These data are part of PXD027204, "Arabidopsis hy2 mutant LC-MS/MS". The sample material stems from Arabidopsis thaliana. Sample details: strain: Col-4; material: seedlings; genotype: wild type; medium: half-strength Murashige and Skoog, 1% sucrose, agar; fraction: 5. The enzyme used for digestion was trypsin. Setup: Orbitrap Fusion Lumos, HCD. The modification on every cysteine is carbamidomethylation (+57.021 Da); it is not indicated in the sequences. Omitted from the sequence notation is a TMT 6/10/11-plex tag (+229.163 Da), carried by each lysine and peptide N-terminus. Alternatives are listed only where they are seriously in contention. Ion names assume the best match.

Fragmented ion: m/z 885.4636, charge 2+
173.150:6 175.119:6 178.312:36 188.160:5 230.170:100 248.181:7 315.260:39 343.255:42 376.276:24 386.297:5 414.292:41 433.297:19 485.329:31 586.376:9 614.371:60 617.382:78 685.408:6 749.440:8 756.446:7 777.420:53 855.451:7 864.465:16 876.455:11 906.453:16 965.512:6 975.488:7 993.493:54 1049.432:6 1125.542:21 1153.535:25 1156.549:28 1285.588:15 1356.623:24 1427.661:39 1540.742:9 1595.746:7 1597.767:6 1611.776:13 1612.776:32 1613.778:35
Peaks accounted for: 230.170 (tag ion), 315.260 (a(1)), 343.255 (b(1)), 376.276 (y(1)), 386.297 (a(2)), 414.292 (b(2)), 433.297 (y(2)), 485.329 (b(3)), 586.376 (a(4)), 614.371 (b(4)), 617.382 (y(4)), 864.465 (b(6)), 876.455 (prec-H2O(2+)), 906.453 (y(6)), 965.512 (a(7)), 975.488 (b(7)-H2O), 993.493 (b(7)), 1125.542 (a(8)), 1153.535 (b(8)), 1156.549 (y(8)), 1285.588 (y(9)), 1356.623 (y(10)), 1427.661 (y(11))
Likeliest peptide: IAAEYSECPSGK, high, 99%
Modifications: only the fixed ones
Formula: C71[13C]8H126N16[15N]2O25S
Monoisotopic mass: 1768.9071 Da
Precursor mass error: +3.1 ppm
Explained intensity: 74%
Bond coverage: 9 of 11
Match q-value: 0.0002
Neutral mass: 1768.913 Da
Residues whose order the peaks leave open: Y5-S6, P9-S10